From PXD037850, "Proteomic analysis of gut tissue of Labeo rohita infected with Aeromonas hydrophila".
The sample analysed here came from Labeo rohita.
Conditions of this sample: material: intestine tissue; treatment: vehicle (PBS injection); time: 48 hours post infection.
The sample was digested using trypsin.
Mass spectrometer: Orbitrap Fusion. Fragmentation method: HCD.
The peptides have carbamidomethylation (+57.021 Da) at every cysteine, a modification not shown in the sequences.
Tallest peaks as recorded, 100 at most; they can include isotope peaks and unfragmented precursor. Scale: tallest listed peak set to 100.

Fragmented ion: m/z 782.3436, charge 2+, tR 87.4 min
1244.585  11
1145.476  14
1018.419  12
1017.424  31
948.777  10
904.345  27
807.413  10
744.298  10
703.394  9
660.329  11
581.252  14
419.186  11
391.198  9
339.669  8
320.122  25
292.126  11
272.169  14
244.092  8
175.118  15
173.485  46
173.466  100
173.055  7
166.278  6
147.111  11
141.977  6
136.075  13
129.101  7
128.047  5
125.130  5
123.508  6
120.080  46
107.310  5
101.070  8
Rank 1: N[Deamidated]GFVQLCYGDFDK - 0.98
Monoisotopic mass: 1562.6711 Da
Precursor error: +1.0 ppm
Explained intensity: 49%
Bond coverage: 7 of 12
Order taken from the database: N1-G2, C7-Y8, G9-D12
Labelled peaks: 147.111 y1, 581.252 y5, 904.345 y7, 1017.424 y8, 1145.476 y9, 173.055 b2, 320.122 b3, 419.186 b4, 660.329 b6, 129.101 y1-H2O, 391.198 y3-H2O, 292.126 a3, 101.070 immonium Q, 120.080 immonium F, 136.075 immonium Y, 1018.419 y8 isotope